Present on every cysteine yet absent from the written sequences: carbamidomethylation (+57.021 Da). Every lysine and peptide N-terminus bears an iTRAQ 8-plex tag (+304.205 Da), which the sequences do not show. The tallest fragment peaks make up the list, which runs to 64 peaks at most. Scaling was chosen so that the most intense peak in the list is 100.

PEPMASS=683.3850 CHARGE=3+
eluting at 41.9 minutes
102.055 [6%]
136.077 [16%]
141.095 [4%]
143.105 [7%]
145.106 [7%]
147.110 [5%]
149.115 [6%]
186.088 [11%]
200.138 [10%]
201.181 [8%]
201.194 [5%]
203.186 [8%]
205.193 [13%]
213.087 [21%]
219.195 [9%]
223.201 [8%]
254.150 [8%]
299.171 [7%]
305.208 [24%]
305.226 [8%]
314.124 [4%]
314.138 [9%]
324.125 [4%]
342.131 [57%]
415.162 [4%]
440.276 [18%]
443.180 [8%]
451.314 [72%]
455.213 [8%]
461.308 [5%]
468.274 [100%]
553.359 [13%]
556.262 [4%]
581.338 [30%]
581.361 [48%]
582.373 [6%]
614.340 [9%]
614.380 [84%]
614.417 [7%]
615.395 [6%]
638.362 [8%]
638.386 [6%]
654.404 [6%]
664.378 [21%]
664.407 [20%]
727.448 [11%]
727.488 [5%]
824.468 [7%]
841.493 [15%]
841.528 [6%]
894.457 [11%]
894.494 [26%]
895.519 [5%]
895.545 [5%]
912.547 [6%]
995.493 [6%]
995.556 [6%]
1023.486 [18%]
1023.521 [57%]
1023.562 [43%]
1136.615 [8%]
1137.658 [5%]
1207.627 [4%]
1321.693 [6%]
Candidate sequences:
1. YITPDELANLYK (very high)
Modified residues: only the fixed ones
Molecular formula: C81[13C]14H150N20[15N]2O27
Calculated mass: 2047.1451 Da
Mass error: -5.8 ppm
Explained intensity: 63%
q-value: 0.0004
Protein's organism: Felis catus
Neutral mass: 2047.133 Da
Stretches of unproven order: T3-D5
Marked peaks:
b1	468.274
y2	614.380
y1	451.314
b6	1023.521
int(PDE)	342.131
b2	581.361
b5	894.494
int(PD)	213.087
b3-H2O	664.407
a1	440.276
immonium Y	136.077
y4	841.493
a2	553.359
int(AN)	186.088
int(PDEL)	455.213
int(TPDE)	443.180
b7	1136.615
y4-NH3	824.468
int(LAN)	299.171
y5	912.547
a3	654.404
b9	1321.693
immonium E	102.055
y5-NH3	895.519
y7-NH3	1137.658
b8	1207.627

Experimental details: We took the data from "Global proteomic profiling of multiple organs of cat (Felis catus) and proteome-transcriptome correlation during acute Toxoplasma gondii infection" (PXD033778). Sample from Felis catus. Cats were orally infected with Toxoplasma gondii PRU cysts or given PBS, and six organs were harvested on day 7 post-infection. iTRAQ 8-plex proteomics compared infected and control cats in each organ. Sample details: time: 7 days post-infection. Digestion: trypsin. Spectra from TripleTOF 5600.